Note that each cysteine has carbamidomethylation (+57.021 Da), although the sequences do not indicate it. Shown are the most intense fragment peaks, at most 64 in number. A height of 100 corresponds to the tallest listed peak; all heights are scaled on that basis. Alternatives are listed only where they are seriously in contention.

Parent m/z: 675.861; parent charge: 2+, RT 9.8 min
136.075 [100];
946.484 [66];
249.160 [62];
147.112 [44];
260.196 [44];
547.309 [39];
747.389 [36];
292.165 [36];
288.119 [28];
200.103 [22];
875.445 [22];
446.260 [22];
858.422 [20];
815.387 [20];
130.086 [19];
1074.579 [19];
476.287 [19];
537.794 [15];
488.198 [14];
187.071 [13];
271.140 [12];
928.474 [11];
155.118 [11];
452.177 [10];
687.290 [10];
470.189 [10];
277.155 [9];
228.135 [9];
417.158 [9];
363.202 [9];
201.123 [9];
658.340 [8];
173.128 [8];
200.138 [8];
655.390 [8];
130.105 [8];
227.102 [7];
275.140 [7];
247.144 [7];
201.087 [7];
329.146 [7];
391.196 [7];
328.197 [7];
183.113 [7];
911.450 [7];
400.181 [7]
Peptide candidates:
#1 IYKAQAETGEIK, probability 90%
Elemental formula: C60H99N15O20; Theoretical neutral mass: 1349.7191 Da; Bonds covered: 8 of 11; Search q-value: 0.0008
Peak identities:
136.075 [100] imm(Y);
946.484 [66] y9;
249.160 [62] a2;
147.112 [44] y1;
260.196 [44] y2;
547.309 [39] y5;
747.389 [36] y7;
292.165 [36] internal YK;
288.119 [28] internal ETG;
200.103 [22] internal AQ;
875.445 [22] y8;
446.260 [22] y4;
858.422 [20] y8-NH3;
815.387 [20] ?;
130.086 [19] y1-NH3;
1074.579 [19] y10;
476.287 [19] b4;
537.794 [15] y10 2+;
488.198 [14] ?;
187.071 [13] internal GE;
271.140 [12] internal AQA;
928.474 [11] y9-H2O;
155.118 [11] ?;
452.177 [10] ?;
687.290 [10] ?;
470.189 [10] ?;
277.155 [9] b2;
228.135 [9] ?;
417.158 [9] ?;
363.202 [9] internal YKA;
201.123 [9] ?;
658.340 [8] y6-H2O;
173.128 [8] ?;
200.138 [8] internal KA;
655.390 [8] ?;
130.105 [8] ?;
227.102 [7] ?;
275.140 [7] ?;
247.144 [7] ?;
201.087 [7] internal AE;
329.146 [7] internal QAE;
391.196 [7] ?;
328.197 [7] internal KAQ;
183.113 [7] ?;
911.450 [7] ?;
400.181 [7] internal AQAE

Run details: Origin (species): Medicago x varia. The workflow contained no protease digestion step.